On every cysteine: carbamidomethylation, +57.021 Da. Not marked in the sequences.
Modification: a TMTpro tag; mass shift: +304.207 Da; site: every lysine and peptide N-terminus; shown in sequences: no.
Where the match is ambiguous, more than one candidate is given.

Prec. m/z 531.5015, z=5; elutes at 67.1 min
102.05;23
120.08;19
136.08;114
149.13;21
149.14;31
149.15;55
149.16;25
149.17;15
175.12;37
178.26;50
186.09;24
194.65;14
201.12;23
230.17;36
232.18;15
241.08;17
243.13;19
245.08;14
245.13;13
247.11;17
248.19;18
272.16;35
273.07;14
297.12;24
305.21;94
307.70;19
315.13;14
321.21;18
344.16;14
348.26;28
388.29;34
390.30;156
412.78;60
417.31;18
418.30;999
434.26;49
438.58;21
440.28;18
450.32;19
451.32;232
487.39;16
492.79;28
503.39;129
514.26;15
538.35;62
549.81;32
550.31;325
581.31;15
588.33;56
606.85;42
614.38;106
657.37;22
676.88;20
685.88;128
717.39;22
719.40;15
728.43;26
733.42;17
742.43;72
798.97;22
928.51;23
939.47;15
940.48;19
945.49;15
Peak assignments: y1 +K 451.32 | y2 +Y 614.38 | y2^2 307.70 | y5 +GQE 928.51 | b2^2 +SK 412.78 | b3^2 +C 492.79 | b4^2 +D 550.31 | b5^2 +I 606.85 | b6^2 +T 657.37 | b7^2 +G 685.88 | b8^2 +L 742.43 | b9^2 +I 798.97 | b7-H2O^2 676.88 | b8-H2O^2 733.42 | int ITG 272.16 | int EGQ-H2O 297.12 | int EGQ 315.13 | Imm-E 102.05 | Imm-Y 136.08 | whole tag 305.21
Interpretation: SKCDITGLIEGQEYK
Certainty: near certain, 99%
Modifications: only the fixed ones
Calculated mass: 2652.4614 Da
Bonds covered: 11 of 14
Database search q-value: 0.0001
Organism: Mus musculus
Precursor neutral mass: 2652.471 Da

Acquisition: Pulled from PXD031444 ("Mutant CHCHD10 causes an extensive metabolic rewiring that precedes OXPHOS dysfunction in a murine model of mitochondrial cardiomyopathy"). Organism(s): Mus musculus. Conditions of this sample: material: heart. Proteins were digested with trypsin. Acquired on Orbitrap Fusion Lumos with HCD.